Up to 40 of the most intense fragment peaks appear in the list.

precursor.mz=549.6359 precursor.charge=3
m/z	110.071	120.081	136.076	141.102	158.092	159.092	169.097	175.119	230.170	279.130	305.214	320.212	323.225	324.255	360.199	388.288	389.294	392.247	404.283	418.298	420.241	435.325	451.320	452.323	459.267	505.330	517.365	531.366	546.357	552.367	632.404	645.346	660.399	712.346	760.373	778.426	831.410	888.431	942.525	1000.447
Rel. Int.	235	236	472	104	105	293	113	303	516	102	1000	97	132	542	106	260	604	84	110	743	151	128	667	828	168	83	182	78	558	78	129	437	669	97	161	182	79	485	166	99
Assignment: (tmtpro)-LQNVGADWVNAR
Confidence: very strong, 99%
Modified residues: a TMTpro tag on the N-terminus; Molecular formula: C66[13C]7H116N20[15N]2O21; Monoisotopic mass: 1645.8861 Da; Precursor mass error: -0.1 ppm; Matched intensity: 45%; Cleavages seen: 10 of 11; Source protein: Starch-binding domain-containing protein 1 (Stbd1, Q8C7E7); Location: 102-113; Taxon: Mus musculus
Identified fragments: 158.092 (y1-NH3), 159.092 (immonium W), 175.119 (y1), 305.214 (whole tag), 360.199 (y3), 418.298 (b1), 459.267 (y4), 546.357 (b2), 632.404 (a3), 645.346 (y5), 660.399 (b3), 760.373 (y6), 831.410 (y7), 888.431 (y8)

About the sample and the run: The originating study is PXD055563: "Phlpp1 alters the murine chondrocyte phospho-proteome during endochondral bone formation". Source species: Mus musculus. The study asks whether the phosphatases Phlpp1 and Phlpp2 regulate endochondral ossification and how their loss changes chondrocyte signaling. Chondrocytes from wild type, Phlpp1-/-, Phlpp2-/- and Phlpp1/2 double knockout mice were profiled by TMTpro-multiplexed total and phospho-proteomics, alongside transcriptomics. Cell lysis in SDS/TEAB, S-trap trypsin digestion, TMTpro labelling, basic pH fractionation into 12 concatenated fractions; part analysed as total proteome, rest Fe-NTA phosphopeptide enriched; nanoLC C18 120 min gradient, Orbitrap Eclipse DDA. Experimental condition: material: chondrocytes; extract: total protein (unenriched); fraction: 08. The digesting enzyme was trypsin.